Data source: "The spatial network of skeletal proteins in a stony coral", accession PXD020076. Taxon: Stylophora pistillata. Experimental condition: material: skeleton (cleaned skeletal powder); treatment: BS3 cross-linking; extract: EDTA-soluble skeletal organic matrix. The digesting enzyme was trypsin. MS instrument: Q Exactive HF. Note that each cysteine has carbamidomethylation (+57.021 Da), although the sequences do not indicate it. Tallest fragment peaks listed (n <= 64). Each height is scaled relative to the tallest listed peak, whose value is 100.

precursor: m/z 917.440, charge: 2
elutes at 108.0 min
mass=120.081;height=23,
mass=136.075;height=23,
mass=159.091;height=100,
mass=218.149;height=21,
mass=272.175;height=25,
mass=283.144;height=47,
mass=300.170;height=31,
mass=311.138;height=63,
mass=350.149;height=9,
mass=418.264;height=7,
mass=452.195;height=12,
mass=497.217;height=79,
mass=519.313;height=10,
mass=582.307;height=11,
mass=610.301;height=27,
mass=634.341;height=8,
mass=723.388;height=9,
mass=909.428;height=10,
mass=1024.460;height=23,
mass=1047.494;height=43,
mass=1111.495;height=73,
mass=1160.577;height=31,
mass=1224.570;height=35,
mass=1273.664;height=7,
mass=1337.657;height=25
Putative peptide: FYWLISDQM[+15.9949]DTTVAK (secure)
Modified residues: oxidation on M9
Formula: C84H124N18O26S
Monoisotopic mass: 1832.8655 Da
Bond coverage: 10 of 14
Protein match: Deoxyribonuclease gamma (DNASE1L3, A0A2B4STH0)
Protein's organism: Stylophora pistillata
Neutral mass: 1832.865 Da
Order not fixed by the main ion series: F1-Y2, Q8-M9, T12-V13, A14-K15
Explained peaks:
mass=120.081;height=23 = F immonium,
mass=136.075;height=23 = Y immonium,
mass=159.091;height=100 = W immonium,
mass=218.149;height=21 = y2,
mass=272.175;height=25 = internal WL-CO,
mass=283.144;height=47 = a2,
mass=300.170;height=31 = internal WL,
mass=311.138;height=63 = b2,
mass=350.149;height=9 = internal YW,
mass=418.264;height=7 = y4,
mass=452.195;height=12 = n/a,
mass=497.217;height=79 = b3,
mass=519.313;height=10 = y5,
mass=582.307;height=11 = a4,
mass=610.301;height=27 = b4,
mass=634.341;height=8 = y6,
mass=723.388;height=9 = b5,
mass=909.428;height=10 = y8,
mass=1024.460;height=23 = y9,
mass=1047.494;height=43 = y10-CH4SO,
mass=1111.495;height=73 = y10,
mass=1160.577;height=31 = y11-CH4SO,
mass=1224.570;height=35 = y11,
mass=1273.664;height=7 = y12-CH4SO,
mass=1337.657;height=25 = y12